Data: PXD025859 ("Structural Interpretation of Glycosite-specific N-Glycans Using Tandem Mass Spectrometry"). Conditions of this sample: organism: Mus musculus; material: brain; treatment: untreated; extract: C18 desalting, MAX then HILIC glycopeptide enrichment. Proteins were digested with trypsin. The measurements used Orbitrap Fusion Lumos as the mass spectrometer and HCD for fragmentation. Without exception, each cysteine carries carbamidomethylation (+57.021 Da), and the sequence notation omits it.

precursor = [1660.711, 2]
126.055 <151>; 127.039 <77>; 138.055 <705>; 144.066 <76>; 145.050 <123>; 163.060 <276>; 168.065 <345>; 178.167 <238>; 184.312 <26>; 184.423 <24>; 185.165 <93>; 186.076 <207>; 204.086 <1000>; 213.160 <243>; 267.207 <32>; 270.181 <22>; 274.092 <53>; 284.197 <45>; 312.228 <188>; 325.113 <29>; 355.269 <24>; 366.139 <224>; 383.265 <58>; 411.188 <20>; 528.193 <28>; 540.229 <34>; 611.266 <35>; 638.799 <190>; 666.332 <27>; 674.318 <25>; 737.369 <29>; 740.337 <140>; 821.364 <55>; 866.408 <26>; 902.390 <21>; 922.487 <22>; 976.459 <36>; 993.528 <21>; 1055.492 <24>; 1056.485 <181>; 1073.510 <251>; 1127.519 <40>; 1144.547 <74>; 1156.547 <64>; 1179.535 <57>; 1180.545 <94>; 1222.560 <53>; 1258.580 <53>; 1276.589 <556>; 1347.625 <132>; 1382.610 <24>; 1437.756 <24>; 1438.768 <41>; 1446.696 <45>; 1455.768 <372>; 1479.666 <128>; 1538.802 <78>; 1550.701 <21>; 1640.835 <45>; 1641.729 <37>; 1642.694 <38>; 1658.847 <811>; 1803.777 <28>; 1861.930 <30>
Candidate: VLVAPPSEEANTTK plus an N-glycan near 1865 Da; its composition is open (0.90)
Precursor neutral mass: 3319.407 Da
Peak identities: 976.459 -> y(9), 1073.510 -> y(10), 1144.547 -> y(11), 213.160 -> b(2), 312.228 -> b(3), 383.265 -> b(4), 922.487 -> b(9), 993.528 -> b(10), 1055.492 -> y(10)-H2O, 1056.485 -> y(10)-NH3, 1127.519 -> y(11)-NH3, 185.165 -> a(2), 355.269 -> a(4), 138.055 -> HexNAc fragment, 144.066 -> HexNAc fragment, 168.065 -> HexNAc-2H2O, 186.076 -> HexNAc-H2O, 204.086 -> HexNAc, 366.139 -> HexHexNAc, 528.193 -> Hex2HexNAc, 1455.768 -> Y0, 1658.847 -> Y1, 1861.930 -> Y2, 284.197 -> LVA internal, 411.188 -> PPSE internal, 540.229 -> PPSEE internal, 611.266 -> PPSEEA internal